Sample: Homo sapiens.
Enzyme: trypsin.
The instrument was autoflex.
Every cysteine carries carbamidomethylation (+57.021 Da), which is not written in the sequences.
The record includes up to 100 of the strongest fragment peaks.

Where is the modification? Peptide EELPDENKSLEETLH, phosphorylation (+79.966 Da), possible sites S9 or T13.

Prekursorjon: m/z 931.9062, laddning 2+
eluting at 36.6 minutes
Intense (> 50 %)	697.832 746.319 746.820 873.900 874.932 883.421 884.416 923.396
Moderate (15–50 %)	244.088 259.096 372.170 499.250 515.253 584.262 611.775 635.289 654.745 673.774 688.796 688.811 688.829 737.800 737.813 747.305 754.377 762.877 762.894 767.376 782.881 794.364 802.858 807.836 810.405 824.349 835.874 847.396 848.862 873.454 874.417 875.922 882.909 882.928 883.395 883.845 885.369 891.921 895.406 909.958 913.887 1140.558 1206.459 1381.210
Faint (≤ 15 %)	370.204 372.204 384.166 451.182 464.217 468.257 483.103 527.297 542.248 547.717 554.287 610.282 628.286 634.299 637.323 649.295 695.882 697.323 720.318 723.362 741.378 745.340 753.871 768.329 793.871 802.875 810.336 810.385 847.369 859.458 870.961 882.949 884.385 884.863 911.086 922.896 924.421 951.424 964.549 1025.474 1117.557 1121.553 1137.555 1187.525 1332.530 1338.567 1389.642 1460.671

S9, not T13, is consistent with y3 at 370.204, y4 at 499.250 and b12²⁺ at 747.305. So it is S9: EELPDENKS(+79.97)LEETLH.

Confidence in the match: 0.99
Fragment ions: 259.096 = b2; 370.204 = y3; 372.170 = b3; 499.250 = y4; 584.262 = b5; 610.282 = y5-H2O; 628.286 = y5; 673.774 = b11-H2O²⁺; 688.796 = y11-H2O²⁺; 697.323 = y12-H3PO4²⁺; 723.362 = y6-H2O; 737.813 = y12-NH3²⁺; 741.378 = y6; 746.319 = y12²⁺; 746.820 = y12²⁺ M+1; 747.305 = b12²⁺; 753.871 = y13-H3PO4²⁺; 793.871 = y13-H2O²⁺; 794.364 = y13-NH3²⁺; 802.858 = y13²⁺; 810.405 = y7-H3PO4; 882.909 = precursor-H3PO4²⁺; 922.896 = precursor-H2O²⁺; 923.396 = precursor-NH3²⁺; 1137.555 = b10-H3PO4